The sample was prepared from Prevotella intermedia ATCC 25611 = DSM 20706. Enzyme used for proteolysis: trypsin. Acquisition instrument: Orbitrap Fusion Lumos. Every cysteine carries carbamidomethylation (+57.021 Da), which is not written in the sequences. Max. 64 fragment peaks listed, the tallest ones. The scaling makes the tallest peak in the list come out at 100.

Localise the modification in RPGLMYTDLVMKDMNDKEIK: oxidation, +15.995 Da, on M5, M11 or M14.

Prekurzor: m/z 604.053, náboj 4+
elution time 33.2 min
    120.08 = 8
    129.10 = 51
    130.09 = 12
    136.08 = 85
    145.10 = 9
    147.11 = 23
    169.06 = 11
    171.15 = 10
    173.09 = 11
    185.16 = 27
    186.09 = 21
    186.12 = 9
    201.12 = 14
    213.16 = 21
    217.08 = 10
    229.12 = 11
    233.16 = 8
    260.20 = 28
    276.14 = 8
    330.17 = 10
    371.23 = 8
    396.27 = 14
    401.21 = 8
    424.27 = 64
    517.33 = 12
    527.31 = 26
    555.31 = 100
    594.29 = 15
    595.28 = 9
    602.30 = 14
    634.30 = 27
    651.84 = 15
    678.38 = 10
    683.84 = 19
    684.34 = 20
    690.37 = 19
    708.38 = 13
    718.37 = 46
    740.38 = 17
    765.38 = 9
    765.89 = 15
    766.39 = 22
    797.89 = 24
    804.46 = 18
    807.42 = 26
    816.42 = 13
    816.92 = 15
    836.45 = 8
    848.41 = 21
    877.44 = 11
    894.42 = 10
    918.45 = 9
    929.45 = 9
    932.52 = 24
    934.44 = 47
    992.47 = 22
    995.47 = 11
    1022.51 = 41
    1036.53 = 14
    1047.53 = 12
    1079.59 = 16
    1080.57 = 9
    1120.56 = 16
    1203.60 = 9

y7 at 877.44, y8 at 992.47 and y9 at 1120.56 can be matched with the modification on M11, but not with it on M14. M11, not M5, is consistent with b5 at 555.31, b6 at 718.37 and b8 at 934.44. Position of the modification: M11. Written out: RPGLMYTDLVM(ox)KDMNDKEIK.

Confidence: near certain
Matched peaks: b5 (555.31); immonium Y (136.08); b4 (424.27); y1-H2O (129.10); b8 (934.44); b6 (718.37); y2 (260.20); y10²⁺ (634.30); int(LV-CO) (185.16); a5 (527.31); y13²⁺ (797.89); y1 (147.11); y13-CH4SO²⁺+i (766.39); y8 (992.47); int(LV) (213.16); y14²⁺ (848.41); y11²⁺+i (684.34); y11²⁺ (683.84); a6 (690.37); y12²⁺ (740.38); y9 (1120.56); y13-CH4SO²⁺ (765.89); y11-CH4SO²⁺ (651.84); y14-CH4SO²⁺+i (816.92); y10-CH4SO²⁺ (602.30); int(DL-CO) (201.12); a4 (396.27); y12-CH4SO²⁺ (708.38); y14-CH4SO²⁺ (816.42); y4 (517.33); b9 (1047.53); y1-NH3 (130.09); y16²⁺ (995.47); y7 (877.44); int(DL) (229.12); int(TD) (217.08); int(TDL) (330.17); y10-CH4SO (1203.60); int(M(ox)K) (276.14); b7-H2O²⁺ (401.21); y3-H2O (371.23)